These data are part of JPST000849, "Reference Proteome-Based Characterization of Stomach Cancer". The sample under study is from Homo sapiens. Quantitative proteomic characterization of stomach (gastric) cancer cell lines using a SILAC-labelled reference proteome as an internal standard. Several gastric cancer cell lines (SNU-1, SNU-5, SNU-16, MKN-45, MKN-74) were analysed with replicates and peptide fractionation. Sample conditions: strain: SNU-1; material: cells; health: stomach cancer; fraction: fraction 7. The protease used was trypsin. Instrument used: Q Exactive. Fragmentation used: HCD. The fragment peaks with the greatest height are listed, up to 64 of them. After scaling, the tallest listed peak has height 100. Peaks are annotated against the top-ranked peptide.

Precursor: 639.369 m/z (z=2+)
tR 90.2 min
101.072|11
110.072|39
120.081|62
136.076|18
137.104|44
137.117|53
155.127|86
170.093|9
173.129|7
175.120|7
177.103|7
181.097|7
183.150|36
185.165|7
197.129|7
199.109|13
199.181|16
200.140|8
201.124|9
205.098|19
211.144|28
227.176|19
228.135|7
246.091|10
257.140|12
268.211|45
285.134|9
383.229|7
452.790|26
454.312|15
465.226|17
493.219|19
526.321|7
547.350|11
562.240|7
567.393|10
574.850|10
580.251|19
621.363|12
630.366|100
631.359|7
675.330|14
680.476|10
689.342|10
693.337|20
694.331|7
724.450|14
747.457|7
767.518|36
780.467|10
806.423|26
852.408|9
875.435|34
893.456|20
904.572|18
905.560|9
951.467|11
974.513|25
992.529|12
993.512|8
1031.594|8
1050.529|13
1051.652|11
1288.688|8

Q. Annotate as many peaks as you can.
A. immonium H (110.072), immonium F (120.081), y1-H2O (137.117), y1 (155.127), int(SI-CO) (173.129), a2 (199.109), int(IL-CO) (199.181), int(SI) (201.124), int(IL) (227.176), int(FH-CO) (257.140), y2 (268.211), int(FH) (285.134), y8^2+ (452.790), y4 (454.312), b4-H2O (493.219), y9^2+ (526.321), y5 (567.393), y10^2+ (574.850), b5-H2O (580.251), prec-H2O^2+ (630.366), y6 (680.476), b6-H2O (693.337), y7 (767.518), b7-H2O (806.423), b8-H2O (893.456), y8 (904.572), b9-H2O (992.529), y9 (1051.652)

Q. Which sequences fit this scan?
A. EPFHSILSVLK[Label:13C(6)15N(2)] (secure)

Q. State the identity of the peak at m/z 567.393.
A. The ion y5 accounts for m/z 567.393: the last 5 residues (LSVLK), charge 1+.

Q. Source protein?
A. NAD(P)H-hydrate epimerase (NAXE, Q8NCW5), residues 198 to 208.